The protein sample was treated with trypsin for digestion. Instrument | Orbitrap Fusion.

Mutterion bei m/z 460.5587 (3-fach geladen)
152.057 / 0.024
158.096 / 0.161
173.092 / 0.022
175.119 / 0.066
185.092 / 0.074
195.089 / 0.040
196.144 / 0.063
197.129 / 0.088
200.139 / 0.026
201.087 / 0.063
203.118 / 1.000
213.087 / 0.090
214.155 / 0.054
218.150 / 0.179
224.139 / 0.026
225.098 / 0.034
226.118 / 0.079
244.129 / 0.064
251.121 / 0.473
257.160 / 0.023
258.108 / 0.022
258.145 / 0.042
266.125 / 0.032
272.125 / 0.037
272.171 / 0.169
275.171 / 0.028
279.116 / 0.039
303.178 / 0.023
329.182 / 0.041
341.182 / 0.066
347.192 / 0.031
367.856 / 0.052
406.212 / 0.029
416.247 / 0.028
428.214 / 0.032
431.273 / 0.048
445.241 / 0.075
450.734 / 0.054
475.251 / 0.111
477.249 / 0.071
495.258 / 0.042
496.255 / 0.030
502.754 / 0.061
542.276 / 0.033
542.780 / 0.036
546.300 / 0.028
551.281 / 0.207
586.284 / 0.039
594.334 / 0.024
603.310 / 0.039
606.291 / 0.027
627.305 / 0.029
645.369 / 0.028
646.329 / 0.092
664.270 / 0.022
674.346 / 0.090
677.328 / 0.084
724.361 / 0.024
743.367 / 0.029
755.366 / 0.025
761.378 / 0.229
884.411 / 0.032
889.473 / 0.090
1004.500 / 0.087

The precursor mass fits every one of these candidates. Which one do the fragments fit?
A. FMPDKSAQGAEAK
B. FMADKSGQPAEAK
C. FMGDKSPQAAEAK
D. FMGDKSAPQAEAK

A
Tally of matched b and y ions: 12 for A, 5 for B, 4 for C and 4 for D.

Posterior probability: 99%
Peak annotations: 218.150 (y2 +AK), 347.192 (y3 +E), 475.251 (y5 +GA), 603.310 (y6 +Q), 674.346 (y7 +A), 761.378 (y8 +S), 889.473 (y9 +K), 445.241 (y9^2), 1004.500 (y10 +D), 502.754 (y10^2), 551.281 (y11^2 +P), 367.856 (y11^3), 279.116 (b2 +FM), 200.139 (y2-H2O), 329.182 (y3-H2O), 586.284 (y6-NH3), 743.367 (y8-H2O), 542.276 (y11-H2O^2), 251.121 (a2), 258.108 (internal GAE), 272.125 (internal AEA), 341.182 (internal PDK), 428.214 (internal PDKS), 627.305 (internal PDKSAQ), 542.780 (y11-H2O^2+i)
Likely co-fragmented peptide: GHAPQELVDQRK (3+), giving 195.089 (b2), 266.125 (b3), 431.273 (y3), 546.300 (y4), 645.369 (y5)